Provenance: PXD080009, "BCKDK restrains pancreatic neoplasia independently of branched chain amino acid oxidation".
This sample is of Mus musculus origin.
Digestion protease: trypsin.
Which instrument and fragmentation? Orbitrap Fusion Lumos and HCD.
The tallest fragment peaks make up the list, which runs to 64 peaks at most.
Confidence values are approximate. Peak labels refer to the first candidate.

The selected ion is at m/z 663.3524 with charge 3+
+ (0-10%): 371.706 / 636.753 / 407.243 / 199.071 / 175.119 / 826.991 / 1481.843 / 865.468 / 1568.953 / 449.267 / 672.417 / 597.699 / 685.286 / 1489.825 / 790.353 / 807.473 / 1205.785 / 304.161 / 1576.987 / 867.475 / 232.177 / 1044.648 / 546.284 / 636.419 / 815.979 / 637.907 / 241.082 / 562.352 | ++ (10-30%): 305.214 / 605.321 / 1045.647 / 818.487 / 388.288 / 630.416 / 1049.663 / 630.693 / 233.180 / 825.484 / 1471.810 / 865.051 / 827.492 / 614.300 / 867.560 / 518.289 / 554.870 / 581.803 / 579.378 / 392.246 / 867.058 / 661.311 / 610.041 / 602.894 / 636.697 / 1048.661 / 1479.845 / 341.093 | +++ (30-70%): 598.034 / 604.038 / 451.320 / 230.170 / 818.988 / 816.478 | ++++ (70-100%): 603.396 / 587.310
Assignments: 451.320: y1 | 579.378: y2 | 554.870: y4^2 | 1205.785: y5 | 603.396: y5^2 | 392.246: b1 | 449.267: b2 | 562.352: y2-NH3 | 637.907: y6-H3PO4^2 | 518.289: b3-H3PO4 | 685.286: b4-H3PO4 | 630.693: precursor-H3PO4^3 | 305.214: tag ion
Best hit: [+304.2071]-SGS[+79.9663]S[+79.9663]PPK[+304.2071]QK[+304.2071] (high)
Elemental formula: C62[13C]21H143N15[15N]6O29P2
Protein match: Serine/arginine repetitive matrix protein 2 (Srrm2, Q8BTI8)
Location: 794-802
Protein's organism: Mus musculus
Measured neutral mass: 1987.035 Da
Order not fixed by the main ion series: P6-K7